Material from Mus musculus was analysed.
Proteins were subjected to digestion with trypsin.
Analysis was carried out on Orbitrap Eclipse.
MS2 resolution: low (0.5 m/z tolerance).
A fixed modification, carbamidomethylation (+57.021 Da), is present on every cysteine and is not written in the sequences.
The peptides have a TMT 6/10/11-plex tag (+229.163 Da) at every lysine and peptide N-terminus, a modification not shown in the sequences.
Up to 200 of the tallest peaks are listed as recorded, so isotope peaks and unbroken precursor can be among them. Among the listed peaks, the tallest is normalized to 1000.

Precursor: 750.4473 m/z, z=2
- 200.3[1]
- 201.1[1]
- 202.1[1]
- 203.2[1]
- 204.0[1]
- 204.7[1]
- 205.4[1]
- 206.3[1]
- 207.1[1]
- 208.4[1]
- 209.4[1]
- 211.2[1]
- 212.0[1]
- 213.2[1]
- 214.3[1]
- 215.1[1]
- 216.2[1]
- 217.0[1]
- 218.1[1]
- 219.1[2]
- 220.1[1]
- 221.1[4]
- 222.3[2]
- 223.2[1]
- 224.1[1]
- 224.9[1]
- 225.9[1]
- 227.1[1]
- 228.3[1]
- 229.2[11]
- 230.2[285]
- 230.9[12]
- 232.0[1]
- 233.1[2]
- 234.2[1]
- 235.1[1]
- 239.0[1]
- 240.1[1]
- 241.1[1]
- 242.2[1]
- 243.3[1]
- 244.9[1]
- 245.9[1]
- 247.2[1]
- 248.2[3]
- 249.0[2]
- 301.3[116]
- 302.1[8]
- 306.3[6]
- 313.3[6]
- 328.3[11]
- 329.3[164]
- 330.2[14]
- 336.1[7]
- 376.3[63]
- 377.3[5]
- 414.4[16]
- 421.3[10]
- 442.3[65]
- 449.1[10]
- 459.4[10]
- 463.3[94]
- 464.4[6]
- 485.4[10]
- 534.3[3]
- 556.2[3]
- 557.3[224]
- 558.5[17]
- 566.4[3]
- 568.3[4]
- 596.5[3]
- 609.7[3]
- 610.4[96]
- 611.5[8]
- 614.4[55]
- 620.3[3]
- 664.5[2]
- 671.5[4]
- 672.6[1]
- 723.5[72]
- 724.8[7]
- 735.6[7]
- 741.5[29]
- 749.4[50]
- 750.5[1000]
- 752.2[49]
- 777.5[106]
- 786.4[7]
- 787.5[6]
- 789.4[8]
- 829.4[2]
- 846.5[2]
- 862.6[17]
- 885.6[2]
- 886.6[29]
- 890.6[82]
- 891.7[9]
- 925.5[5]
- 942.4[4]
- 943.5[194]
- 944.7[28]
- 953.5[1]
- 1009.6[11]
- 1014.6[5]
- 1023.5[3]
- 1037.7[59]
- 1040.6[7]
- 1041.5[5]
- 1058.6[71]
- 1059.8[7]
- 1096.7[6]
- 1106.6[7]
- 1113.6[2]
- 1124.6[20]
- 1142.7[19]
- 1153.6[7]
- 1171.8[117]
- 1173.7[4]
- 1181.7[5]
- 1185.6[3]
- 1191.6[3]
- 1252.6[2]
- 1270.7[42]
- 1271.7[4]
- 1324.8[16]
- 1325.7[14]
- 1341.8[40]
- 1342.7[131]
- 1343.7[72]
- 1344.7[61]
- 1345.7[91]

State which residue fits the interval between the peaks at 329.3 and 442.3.
The spacing comes out at 113.0. That corresponds to leucine or isoleucine (L/I), residue mass 113.1.

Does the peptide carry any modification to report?
No, none to report.

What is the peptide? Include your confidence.
VLDGYLFSK, probability 99%

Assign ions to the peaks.
376.3	y1
463.3	y2
610.4	y3
723.5	y4
886.6	y5
943.5	y6
1058.6	y7
1171.8	y8
329.3	b1
442.3	b2
557.3	b3
614.4	b4
777.5	b5
890.6	b6
1037.7	b7
1124.6	b8
1040.6	y7-H2O
1153.6	y8-H2O
1106.6	b8-H2O
301.3	a1
414.4	a2
862.6	a6
1009.6	a7
741.5	parent-H2O(2+)
377.3	y1 M+1
464.4	y2 M+1
558.5	b3 M+1
611.5	y3 M+1
891.7	b6 M+1
1041.5	y7-H2O M+1
1059.8	y7 M+1

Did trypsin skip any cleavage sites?
Missed sites: 0.

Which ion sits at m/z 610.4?
m/z 610.4 is due to y3, that is, the last 3 residues (FSK), charge 1+.

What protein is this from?
Sucrase-isomaltase, intestinal (Mgam, A0A571BF69), residues 532 to 540.